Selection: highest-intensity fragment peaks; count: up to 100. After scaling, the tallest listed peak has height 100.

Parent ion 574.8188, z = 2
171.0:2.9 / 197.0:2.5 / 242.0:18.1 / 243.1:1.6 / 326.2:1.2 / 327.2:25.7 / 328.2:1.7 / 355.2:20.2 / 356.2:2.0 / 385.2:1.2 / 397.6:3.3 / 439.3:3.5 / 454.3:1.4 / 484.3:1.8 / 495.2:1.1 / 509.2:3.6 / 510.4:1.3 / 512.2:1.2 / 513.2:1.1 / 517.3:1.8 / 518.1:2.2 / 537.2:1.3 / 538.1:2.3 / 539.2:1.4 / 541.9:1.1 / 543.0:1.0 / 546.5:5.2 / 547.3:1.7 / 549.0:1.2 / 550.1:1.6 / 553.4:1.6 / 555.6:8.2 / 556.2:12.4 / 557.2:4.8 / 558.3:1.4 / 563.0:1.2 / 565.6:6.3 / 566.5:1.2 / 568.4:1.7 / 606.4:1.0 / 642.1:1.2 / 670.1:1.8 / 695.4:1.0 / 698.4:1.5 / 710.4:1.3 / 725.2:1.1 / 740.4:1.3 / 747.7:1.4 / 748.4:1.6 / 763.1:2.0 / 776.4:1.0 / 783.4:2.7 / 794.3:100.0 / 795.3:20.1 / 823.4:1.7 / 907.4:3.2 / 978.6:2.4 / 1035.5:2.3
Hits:
- IGAIPEEIGHL	0.99
Mods: none
Calculated mass: 1147.6237 Da
Error: -0.6 ppm
Explained intensity: 70%
Backbone bonds with an ion: 5 of 10
Measured neutral mass: 1147.623 Da
Termini: one end was not made by the enzyme
Order taken from the database: P5-E7, I8-L11
Labelled peaks: y4 439.3 | y7 +PEE 794.3 | y7^2 397.6 | y8 +I 907.4 | y9 +A 978.6 | y10 +G 1035.5 | y10^2 518.1 | b2 +IG 171.0 | b3 +A 242.0 | b4 +I 355.2 | a4 327.2 | parent-H2O^2 565.6 | b4 iso1 356.2 | y7 iso1 795.3

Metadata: Experimental condition: run type: standard; material: synthetic tryptic peptide pool. MS/MS on Orbitrap Fusion ETD, fragmentation by CID. The fragment scans are low resolution (about ±0.5 m/z). Source: synthetic peptides.